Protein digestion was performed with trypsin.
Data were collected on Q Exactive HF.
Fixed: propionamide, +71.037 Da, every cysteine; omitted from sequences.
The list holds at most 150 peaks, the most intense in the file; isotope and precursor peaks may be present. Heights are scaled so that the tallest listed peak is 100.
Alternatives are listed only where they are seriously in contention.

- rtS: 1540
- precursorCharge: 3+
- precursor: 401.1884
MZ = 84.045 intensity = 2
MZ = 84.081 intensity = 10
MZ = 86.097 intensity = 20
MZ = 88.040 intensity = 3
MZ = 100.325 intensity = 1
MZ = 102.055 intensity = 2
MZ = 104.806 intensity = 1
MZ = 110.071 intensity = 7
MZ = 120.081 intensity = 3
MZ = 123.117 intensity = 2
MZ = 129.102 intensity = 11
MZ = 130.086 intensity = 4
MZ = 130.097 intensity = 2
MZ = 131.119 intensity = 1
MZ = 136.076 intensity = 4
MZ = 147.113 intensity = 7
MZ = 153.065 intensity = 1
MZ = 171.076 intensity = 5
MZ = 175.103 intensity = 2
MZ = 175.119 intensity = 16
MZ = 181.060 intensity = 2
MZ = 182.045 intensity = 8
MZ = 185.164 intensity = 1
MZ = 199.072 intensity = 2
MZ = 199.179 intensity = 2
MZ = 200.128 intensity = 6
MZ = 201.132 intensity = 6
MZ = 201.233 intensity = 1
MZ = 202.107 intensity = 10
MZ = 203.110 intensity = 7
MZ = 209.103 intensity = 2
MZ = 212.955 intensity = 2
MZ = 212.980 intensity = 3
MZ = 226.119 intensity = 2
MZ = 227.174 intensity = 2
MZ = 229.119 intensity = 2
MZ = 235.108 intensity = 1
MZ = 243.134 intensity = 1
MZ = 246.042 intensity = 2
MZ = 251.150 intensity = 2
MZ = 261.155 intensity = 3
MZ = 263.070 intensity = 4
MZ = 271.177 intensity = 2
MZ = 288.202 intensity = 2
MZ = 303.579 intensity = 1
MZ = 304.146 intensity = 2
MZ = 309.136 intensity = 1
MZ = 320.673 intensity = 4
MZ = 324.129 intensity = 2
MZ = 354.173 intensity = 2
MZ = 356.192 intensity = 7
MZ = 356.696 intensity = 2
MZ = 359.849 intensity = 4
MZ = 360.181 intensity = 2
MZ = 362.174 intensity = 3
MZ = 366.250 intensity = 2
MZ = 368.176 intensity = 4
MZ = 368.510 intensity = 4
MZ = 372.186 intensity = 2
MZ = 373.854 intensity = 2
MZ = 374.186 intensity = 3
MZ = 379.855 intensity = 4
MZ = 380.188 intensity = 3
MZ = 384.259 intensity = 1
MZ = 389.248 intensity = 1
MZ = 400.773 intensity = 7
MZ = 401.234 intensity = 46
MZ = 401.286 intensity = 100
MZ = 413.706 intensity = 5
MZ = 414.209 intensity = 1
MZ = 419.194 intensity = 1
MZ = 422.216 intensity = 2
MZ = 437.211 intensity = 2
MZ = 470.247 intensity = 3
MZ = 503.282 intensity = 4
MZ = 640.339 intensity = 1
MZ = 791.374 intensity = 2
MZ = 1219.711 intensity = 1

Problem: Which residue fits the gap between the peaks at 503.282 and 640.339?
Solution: Peak-to-peak difference 137.057; matches histidine (H), residue mass 137.059.

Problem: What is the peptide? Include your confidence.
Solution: DM[Oxidation]LDAHLENK [99%]

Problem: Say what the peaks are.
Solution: imm. E-H2O 84.05 | imm. K-NH3 84.08 | imm. L/I 86.10 | a1 88.04 | imm. E 102.06 | imm. H 110.07 | y1-H2O 129.10 | y1-NH3 130.09 | y1 147.11 | b2-CH4SO 199.07 | y2 261.16 | b2 263.07 | y5^2+ 320.67 | internal DAH 324.13 | y6^2+ 356.19 | y6^2+ isotope 356.70 | y3-H2O 372.19 | p-CH4SO^3+ 379.86 | p-CH4SO^3+ isotope 380.19 | y7^2+ 413.71 | y7^2+ isotope 414.21 | internal LDAH 437.21 | y8^2+ 470.25 | y4 503.28 | y5 640.34

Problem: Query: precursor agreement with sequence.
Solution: Calculated m/z: 401.1888; error: -0.9 ppm.

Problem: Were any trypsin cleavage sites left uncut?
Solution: Missed cleavages: none.

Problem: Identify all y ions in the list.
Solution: y1, y2, y4, y5, y6, y7 and y8.

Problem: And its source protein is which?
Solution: NIF3-like protein 1 (NIF3L1, Q05B89), residues 352 to 361.